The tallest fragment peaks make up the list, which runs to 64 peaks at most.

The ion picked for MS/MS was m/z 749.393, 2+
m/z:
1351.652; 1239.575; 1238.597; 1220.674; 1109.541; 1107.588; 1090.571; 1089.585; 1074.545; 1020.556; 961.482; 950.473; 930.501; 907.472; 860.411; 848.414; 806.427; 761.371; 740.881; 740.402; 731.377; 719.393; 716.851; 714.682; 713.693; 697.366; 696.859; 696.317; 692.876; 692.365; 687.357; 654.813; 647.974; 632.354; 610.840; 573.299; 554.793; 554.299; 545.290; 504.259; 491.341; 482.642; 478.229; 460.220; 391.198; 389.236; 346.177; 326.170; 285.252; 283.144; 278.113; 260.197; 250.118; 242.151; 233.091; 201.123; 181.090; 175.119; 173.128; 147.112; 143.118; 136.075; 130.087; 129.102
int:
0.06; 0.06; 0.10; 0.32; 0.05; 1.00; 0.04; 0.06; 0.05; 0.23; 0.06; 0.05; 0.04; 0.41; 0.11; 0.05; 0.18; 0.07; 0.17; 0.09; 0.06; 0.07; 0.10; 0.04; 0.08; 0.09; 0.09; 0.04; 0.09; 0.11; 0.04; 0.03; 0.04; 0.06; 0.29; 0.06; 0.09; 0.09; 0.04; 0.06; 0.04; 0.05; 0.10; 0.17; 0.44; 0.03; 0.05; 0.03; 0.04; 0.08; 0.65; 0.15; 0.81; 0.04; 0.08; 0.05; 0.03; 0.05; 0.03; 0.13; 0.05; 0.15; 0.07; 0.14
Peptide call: NYISLTSSKDELK
Estimated probability: 99%
Not ruled out: none in contention
Modifications: none
Chemical formula: C65H108N16O24
Calculated monoisotopic mass: 1496.7722 Da
Explained intensity: 76%
Cleavages seen: 10 of 12
From protein: YtxH domain-containing protein (WMQ36_22560, A0ABV1DBL4)
Position in protein: 68-80
Organism: Enterocloster hominis
Fragment matches: 129.10 y1-H2O, 130.09 y1-NH3, 136.08 imm. Y, 147.11 y1, 173.13 IS-CO internal, 201.12 IS internal, 250.12 a2, 260.20 y2, 278.11 b2, 389.24 y3, 391.20 b3, 460.22 b4-H2O, 478.23 b4, 545.29 y10-H2O 2+, 554.30 y10 2+, 573.30 b5-H2O, 610.84 y11 2+, 632.35 y5, 692.37 b6, 719.39 y6, 740.88 parent-NH3 2+, 806.43 y7, 848.41 b8-H2O, 907.47 y8, 1020.56 y9, 1089.59 y10-H2O, 1090.57 y10-NH3, 1107.59 y10, 1109.54 b10, 1220.67 y11, 1238.60 b11

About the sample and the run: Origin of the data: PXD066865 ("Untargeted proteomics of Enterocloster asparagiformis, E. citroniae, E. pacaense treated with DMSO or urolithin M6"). Recorded for this sample: material: cell lysate; treatment: vehicle (DMSO); time: 4 h. The protein sample was treated with trypsin for digestion. The experiment used Orbitrap Fusion as its mass spectrometer.